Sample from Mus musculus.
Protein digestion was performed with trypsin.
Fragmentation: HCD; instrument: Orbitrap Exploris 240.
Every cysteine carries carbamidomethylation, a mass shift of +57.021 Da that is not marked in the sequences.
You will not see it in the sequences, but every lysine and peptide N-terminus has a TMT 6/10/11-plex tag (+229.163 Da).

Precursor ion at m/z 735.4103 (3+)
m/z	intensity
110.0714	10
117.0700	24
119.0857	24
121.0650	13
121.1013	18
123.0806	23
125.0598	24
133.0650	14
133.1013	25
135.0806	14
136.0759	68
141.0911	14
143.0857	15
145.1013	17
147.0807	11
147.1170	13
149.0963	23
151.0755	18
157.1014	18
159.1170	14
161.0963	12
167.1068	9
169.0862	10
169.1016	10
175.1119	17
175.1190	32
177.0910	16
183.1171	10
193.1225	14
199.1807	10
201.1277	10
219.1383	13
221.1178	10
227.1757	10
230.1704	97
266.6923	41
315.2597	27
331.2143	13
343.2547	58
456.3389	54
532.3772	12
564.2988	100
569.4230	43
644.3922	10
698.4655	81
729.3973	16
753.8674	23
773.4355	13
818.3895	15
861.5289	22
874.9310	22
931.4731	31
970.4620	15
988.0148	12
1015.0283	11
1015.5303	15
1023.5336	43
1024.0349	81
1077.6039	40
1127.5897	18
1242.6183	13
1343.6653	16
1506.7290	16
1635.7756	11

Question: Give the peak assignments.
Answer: Imm-Y at 136.0759; y1 at 175.1190; int LL-CO at 199.1807; int LL at 227.1757; tag ion at 230.1704; y2^2 at 266.6923; a1 at 315.2597; y3^2 at 331.2143; b1 at 343.2547; b2 at 456.3389; y2 at 532.3772; y7^2 at 564.2988; b3 at 569.4230; y3-NH3 at 644.3922; b4 at 698.4655; precursor-H2O^3 at 729.3973; y10^2 at 753.8674; y4-NH3 at 773.4355; y11^2 at 818.3895; b5 at 861.5289; y12^2 at 874.9310; y13^2 at 931.4731; y6-NH3 at 1023.5336; b7 at 1077.6039; y7 at 1127.5897; y8 at 1242.6183; y9 at 1343.6653; y10 at 1506.7290; y11 at 1635.7756

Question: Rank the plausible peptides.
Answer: LLLEYTDSSYEEKR (99%)

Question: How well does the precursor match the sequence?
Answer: We calculate m/z 735.3999, so the error is +14.2 ppm.

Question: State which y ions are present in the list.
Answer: y1, y2, y3, y7, y8, y9, y10, y11, y12 and y13.